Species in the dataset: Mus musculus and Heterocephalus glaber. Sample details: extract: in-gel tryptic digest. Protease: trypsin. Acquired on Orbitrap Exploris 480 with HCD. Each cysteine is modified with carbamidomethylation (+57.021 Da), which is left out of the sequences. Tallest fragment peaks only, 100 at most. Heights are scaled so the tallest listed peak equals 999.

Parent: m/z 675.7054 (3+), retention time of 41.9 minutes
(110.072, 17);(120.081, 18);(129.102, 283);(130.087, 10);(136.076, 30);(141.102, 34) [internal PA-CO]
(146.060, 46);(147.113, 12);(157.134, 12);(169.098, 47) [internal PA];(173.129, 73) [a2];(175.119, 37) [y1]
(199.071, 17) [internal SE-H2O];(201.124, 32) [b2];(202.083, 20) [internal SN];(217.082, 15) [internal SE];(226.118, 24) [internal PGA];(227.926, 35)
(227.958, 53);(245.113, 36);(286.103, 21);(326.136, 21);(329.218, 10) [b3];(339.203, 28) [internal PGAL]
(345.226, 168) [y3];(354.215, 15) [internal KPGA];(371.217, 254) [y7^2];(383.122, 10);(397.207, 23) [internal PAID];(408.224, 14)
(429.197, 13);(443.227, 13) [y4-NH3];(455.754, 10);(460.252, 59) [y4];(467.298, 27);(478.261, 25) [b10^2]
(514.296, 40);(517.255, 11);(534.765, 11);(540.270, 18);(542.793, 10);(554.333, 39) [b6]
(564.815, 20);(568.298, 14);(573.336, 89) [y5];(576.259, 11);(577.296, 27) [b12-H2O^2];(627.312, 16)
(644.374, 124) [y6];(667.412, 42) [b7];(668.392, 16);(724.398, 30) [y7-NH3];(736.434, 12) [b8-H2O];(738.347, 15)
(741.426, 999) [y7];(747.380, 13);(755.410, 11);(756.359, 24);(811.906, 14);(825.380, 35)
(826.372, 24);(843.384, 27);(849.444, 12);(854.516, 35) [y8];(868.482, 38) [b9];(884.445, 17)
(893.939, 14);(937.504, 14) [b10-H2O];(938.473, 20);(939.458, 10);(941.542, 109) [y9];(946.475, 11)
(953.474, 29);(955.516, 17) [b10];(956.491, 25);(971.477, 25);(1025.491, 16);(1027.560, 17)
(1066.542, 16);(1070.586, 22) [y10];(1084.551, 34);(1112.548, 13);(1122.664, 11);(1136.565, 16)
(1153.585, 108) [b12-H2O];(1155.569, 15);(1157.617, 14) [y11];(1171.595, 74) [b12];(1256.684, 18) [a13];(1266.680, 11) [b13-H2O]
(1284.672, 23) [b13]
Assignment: SLKPGALSNSESIPAIDGLR
How sure: very high
Modified residues: none | Calculated monoisotopic mass: 2024.0902 Da | Precursor mass error: +2.0 ppm | Backbone bonds with an ion: 14 of 19 | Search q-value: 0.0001